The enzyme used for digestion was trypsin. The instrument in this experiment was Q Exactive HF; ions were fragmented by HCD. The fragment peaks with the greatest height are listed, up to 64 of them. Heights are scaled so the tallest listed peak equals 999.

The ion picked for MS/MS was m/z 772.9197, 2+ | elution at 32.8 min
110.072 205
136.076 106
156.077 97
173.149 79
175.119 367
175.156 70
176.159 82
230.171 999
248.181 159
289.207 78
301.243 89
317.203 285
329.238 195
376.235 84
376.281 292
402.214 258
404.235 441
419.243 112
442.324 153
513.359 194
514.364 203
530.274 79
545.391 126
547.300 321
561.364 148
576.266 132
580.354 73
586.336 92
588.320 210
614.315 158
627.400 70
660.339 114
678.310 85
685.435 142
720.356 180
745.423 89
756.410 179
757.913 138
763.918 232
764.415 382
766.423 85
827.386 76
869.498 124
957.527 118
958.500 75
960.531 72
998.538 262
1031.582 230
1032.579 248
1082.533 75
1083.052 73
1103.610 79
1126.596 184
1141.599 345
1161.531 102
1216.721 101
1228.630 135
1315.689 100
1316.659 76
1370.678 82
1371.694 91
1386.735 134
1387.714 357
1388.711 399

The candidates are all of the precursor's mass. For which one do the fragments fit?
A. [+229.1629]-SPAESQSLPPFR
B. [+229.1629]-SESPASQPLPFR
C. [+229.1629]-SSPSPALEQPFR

C ([+229.1629]-SSPSPALEQPFR).

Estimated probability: 99%
Fragment assignments: {"y_1": 175.119, "whole tag": 230.171, "a_1": 289.207, "b_1": 317.203, "y_3-NH3": 402.214, "b_2": 404.235, "y_3": 419.243, "y_4-NH3": 530.274, "y_4": 547.300, "b_4": 588.320, "b_6": 756.410, "p-H2O 2+": 763.918, "p-H2O 2+ isotope": 764.415, "b_7": 869.498, "b_8": 998.538, "b_9": 1126.596, "y_10": 1141.599, "y_11": 1228.630}